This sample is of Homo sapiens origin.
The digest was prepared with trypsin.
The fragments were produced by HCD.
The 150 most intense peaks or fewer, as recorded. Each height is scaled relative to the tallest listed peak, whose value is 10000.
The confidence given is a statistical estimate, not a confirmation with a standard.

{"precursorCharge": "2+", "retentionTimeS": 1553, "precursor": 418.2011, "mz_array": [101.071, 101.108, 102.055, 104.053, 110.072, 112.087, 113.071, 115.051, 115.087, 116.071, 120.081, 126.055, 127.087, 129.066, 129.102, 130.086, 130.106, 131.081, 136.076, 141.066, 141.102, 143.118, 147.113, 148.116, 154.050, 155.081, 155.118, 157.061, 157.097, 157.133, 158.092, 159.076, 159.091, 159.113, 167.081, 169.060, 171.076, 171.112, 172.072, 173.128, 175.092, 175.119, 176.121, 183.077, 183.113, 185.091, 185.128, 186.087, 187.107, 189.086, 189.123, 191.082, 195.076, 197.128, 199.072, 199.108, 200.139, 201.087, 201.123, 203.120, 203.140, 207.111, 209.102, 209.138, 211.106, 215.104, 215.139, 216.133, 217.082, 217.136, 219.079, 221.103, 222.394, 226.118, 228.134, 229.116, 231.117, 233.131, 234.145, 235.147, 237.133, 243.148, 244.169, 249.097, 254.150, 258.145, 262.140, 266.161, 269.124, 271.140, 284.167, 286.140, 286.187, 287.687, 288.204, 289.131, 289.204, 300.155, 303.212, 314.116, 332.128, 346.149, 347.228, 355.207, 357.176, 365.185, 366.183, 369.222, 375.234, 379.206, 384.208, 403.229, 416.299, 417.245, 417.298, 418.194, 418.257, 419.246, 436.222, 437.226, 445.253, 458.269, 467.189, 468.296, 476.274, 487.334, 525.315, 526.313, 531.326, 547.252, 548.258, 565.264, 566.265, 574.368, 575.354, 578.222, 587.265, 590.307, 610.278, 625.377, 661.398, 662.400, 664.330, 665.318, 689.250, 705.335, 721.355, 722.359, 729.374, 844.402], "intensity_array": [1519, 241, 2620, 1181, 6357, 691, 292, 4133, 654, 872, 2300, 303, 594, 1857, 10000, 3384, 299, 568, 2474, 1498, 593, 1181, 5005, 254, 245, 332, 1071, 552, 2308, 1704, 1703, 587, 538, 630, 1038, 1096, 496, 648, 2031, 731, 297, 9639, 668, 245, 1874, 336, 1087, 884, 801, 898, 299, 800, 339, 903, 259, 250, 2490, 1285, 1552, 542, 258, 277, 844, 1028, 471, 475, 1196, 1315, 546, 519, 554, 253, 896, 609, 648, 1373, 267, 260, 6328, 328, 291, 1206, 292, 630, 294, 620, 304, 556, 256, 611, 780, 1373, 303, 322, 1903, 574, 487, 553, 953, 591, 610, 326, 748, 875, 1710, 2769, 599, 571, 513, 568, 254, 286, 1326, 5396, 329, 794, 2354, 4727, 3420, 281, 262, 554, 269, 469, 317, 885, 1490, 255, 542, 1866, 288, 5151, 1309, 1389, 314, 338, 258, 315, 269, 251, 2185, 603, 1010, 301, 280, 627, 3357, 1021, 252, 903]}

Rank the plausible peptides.
[Carbamyl]-AGVEAMSK
Match probability: 99%
Alternatives: none

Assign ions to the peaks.
101.108 is immonium K; 102.055 is immonium E; 104.053 is immonium M; 115.051 is b_1; 129.102 is y_1-H2O; 130.086 is y_1-NH3; 130.106 is y_1-H2O+i; 147.113 is y_1; 148.116 is y_1+i; 172.072 is b_2; 216.133 is y_2-H2O; 234.145 is y_2; 235.147 is y_2+i; 243.148 is a_3; 271.140 is b_3; 286.140 is int(GVE); 300.155 is int(VEA); 314.116 is int(EAM-H2O); 332.128 is int(EAM); 357.176 is int(GVEA); 365.185 is y_3; 436.222 is y_4; 437.226 is y_4+i; 547.252 is y_5-H2O; 548.258 is y_5-H2O+i; 565.264 is y_5; 566.265 is y_5+i; 664.330 is y_6; 721.355 is y_7; 722.359 is y_7+i

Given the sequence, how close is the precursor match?
We calculate m/z 418.2026, so the error is -3.5 ppm.